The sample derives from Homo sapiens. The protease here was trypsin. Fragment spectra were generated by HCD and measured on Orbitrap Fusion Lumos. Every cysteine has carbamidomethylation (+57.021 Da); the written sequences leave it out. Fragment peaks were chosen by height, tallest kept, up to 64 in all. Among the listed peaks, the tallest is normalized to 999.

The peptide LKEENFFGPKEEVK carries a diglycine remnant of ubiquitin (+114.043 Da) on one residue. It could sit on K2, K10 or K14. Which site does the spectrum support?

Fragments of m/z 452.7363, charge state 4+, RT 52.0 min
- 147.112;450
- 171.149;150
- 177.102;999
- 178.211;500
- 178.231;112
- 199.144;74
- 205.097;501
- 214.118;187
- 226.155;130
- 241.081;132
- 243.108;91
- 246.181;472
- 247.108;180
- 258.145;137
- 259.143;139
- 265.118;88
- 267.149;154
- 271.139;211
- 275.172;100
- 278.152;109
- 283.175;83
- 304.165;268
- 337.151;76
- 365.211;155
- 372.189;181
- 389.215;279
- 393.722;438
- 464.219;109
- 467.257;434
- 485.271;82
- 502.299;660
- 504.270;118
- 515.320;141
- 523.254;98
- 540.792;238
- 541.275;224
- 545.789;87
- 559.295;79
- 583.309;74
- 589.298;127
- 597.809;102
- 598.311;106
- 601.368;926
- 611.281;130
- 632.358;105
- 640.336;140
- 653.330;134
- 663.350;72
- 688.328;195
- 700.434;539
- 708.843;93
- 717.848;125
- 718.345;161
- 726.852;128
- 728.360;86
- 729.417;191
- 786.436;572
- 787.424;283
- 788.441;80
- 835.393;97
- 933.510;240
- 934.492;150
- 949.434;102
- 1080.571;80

Assigned site K2: LK(+114.04)EENFFGPKEEVK. A modification at K2 accounts for y7++ at 393.722, y8++ at 467.257 and y7+ at 786.436, whereas one at K10 does not. y1+ at 147.112, y2+ at 246.181 and y7+ at 786.436 can be explained by K2 but not by K14.

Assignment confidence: very high
Fragment matches: 147.112 [y1+] | 246.181 [y2+] | 504.270 [y4+] | 632.358 [y5+] | 729.417 [y6+] | 365.211 [y6++] | 786.436 [y7+] | 393.722 [y7++] | 933.510 [y8+] | 467.257 [y8++] | 1080.571 [y9+] | 540.792 [y9++] | 597.809 [y10++] | 726.852 [y12++] | 485.271 [b3+] | 728.360 [b5+] | 589.298 [y10-NH3++] | 653.330 [y11-H2O++] | 717.848 [y12-H2O++] | 718.345 [y12-NH3++] | 708.843 [b11-NH3++] | 283.175 [internal-GPK] | 583.309 [internal-PKEEV] | 598.311 [y10++ 13C]